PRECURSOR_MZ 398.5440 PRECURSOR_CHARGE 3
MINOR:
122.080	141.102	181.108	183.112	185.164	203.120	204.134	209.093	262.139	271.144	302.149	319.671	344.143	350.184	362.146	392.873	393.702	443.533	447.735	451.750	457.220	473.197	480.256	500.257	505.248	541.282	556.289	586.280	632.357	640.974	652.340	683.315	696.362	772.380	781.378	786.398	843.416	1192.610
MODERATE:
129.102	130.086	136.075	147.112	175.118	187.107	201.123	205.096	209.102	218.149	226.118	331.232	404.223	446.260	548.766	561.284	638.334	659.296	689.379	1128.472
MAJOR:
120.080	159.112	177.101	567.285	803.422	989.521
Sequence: GFSVNKDDIAK (near certain, 99%)
Modifications: none
Calculated mass: 1192.6088 Da
Precursor error: +1.1 ppm
Cleavages seen: 9 of 10
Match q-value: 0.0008
Neutral mass: 1192.610 Da
Stretches of unproven order: G1-F2
Labelled peaks:
120.080 immonium F
129.102 y1-H2O
130.086 y1-NH3
147.112 y1
159.112 internal-SV-CO
177.101 a2
187.107 internal-SV
201.123 y2-NH3
205.096 b2
218.149 y2
331.232 y3
344.143 internal-DDI
393.702 y7-NH3 2+
446.260 y4
451.750 y8 2+
473.197 internal-NKDD
561.284 y5
689.379 y6
786.398 y7-NH3
803.422 y7
989.521 y9

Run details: The sample was prepared from Arabidopsis thaliana. Sample details: strain: Col-0; extract: anti-YFP co-immunoprecipitate. Cleavage enzyme: trypsin. Source instrument: Q Exactive. The software merged each recognised isotope cluster into one peak at charge 1.